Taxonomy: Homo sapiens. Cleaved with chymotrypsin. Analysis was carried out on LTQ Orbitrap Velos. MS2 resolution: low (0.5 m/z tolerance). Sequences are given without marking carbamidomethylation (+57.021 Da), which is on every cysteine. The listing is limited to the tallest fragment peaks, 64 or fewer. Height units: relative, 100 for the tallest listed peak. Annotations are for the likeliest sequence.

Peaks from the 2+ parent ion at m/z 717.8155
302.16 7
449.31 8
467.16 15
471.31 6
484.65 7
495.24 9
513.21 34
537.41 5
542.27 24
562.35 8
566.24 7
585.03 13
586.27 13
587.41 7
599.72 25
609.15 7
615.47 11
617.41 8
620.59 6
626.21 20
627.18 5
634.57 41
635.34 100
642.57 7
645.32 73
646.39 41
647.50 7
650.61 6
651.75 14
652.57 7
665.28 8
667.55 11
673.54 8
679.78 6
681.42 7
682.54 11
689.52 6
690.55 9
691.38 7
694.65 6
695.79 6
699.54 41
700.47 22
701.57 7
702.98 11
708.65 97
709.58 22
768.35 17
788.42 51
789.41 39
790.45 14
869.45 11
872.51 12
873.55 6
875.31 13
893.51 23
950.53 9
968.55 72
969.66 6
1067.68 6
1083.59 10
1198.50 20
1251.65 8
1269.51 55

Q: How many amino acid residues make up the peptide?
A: Residues: 13.

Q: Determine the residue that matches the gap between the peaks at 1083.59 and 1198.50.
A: Here the gap is 114.91, a match for aspartate (D) with its residue mass of 115.03.

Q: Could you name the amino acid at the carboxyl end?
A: That is phenylalanine (F).

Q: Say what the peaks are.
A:
mz,ion
467.16,y4
566.24,y5 +V
893.51,y8 +PET
542.27,b5
768.35,b7 +PE
869.45,b8 +T
968.55,b9 +V
1083.59,b10 +D
1198.50,b11 +D
1269.51,b12 +A
449.31,y4-H2O
875.31,y8-H2O
950.53,b9-H2O
1251.65,b12-H2O
708.65,p-H2O++
969.66,b9 M+1

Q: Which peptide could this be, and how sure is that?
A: TPDLDPETVDDAF
Est. probability: 0.99

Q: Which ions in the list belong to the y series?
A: y4, y5 and y8.